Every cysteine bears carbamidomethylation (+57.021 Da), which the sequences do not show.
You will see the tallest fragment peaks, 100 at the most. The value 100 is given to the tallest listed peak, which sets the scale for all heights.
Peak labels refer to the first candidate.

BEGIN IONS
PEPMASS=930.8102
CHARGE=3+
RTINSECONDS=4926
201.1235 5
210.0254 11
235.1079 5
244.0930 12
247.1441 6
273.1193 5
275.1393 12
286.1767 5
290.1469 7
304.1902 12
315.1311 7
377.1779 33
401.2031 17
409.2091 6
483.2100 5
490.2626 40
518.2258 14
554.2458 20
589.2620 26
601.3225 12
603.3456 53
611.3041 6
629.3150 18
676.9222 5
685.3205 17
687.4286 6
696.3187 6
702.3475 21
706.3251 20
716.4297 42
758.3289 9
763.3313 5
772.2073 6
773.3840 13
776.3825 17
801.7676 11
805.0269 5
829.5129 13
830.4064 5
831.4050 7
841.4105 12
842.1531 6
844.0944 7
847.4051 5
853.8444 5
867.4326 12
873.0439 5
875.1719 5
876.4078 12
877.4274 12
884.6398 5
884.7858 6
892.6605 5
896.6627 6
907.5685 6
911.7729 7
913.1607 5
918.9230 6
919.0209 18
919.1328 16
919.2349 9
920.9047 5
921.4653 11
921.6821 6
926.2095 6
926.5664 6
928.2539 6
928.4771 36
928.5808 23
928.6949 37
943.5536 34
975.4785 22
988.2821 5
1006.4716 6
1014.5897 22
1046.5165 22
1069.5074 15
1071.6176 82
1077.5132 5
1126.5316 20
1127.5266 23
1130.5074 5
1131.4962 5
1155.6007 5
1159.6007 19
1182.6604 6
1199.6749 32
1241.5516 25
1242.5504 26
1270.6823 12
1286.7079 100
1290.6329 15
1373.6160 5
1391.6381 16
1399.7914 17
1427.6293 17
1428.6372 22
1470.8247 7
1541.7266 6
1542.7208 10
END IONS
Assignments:
mz,ion
290.15,y(2)
377.18,y(3)
490.26,y(4)
603.35,y(5)
716.43,y(6)
829.51,y(7)
943.55,y(8)
1014.59,y(9)
1071.62,y(10)
1199.67,y(11)
1286.71,y(12)
1399.79,y(13)
1470.82,y(14)
286.18,b(3)
401.20,b(4)
629.32,b(6)
776.38,b(7)
877.43,b(8)
1006.47,b(9)
1077.51,b(10)
1391.64,b(13)
273.12,y(2)-NH3
611.30,b(6)-H2O
1373.62,b(13)-H2O
601.32,a(6)
201.12,int. IS
244.09,int. DQ
315.13,int. ADQ
Best candidate: TALDN(deam)LFTEADQAISQGANLIILSDR [0.95]
Chemical formula: C120H196N32O44
Theoretical neutral mass: 2789.4083 Da
Explained intensity: 43%
Backbone bonds with an ion: 20 of 25
From protein: Ferredoxin-dependent glutamate synthase 1 (gltB, P55037)
Species: Synechocystis sp.

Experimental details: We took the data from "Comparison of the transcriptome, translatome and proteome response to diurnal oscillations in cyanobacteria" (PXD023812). The specimen is from Synechocystis sp. PCC 6803 substr. GT-I. Protease: trypsin. Acquired on Q Exactive HF with HCD.